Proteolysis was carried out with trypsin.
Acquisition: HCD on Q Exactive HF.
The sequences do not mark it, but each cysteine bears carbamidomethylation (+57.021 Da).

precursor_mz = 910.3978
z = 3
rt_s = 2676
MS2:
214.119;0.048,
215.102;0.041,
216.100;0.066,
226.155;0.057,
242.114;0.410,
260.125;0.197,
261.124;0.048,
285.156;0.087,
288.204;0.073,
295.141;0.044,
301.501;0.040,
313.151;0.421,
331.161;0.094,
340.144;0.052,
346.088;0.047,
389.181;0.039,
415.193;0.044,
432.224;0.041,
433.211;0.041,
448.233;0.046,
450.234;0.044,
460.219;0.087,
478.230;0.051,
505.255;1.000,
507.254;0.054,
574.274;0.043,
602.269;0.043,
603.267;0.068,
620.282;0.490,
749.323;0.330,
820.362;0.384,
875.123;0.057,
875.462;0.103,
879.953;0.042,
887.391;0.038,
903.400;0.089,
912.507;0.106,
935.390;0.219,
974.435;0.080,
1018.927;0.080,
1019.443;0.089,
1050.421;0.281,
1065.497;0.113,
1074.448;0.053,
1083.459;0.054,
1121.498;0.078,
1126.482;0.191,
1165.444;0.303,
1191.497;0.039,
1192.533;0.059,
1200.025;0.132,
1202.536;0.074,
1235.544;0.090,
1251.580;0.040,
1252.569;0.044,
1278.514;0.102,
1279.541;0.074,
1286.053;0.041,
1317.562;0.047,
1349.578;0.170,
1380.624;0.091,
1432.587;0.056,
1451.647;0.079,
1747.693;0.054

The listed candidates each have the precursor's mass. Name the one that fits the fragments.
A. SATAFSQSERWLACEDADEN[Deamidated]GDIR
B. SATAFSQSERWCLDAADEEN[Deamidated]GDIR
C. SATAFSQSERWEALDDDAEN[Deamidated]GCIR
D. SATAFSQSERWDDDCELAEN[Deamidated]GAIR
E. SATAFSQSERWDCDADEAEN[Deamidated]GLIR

Best fit: C

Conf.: very strong
Peak labels:
* 216.100 = int SQ
* 242.114 = b3-H2O
* 260.125 = b3
* 288.204 = y2
* 313.151 = b4-H2O
* 331.161 = b4
* 346.088 = int DDD
* 448.233 = y3
* 450.234 = a5
* 460.219 = b5-H2O
* 478.230 = b5
* 505.255 = y4
* 603.267 = y5-NH3
* 620.282 = y5
* 749.323 = y6
* 820.362 = y7
* 935.390 = y8
* 1018.927 = y17^2+
* 1050.421 = y9
* 1065.497 = b10
* 1074.448 = y18-NH3^2+
* 1126.482 = y19^2+
* 1165.444 = y10
* 1191.497 = y20-NH3^2+
* 1200.025 = y20^2+
* 1235.544 = y21^2+
* 1251.580 = b11
* 1278.514 = y11
* 1286.053 = y22^2+
* 1349.578 = y12
* 1380.624 = b12
* 1451.647 = b13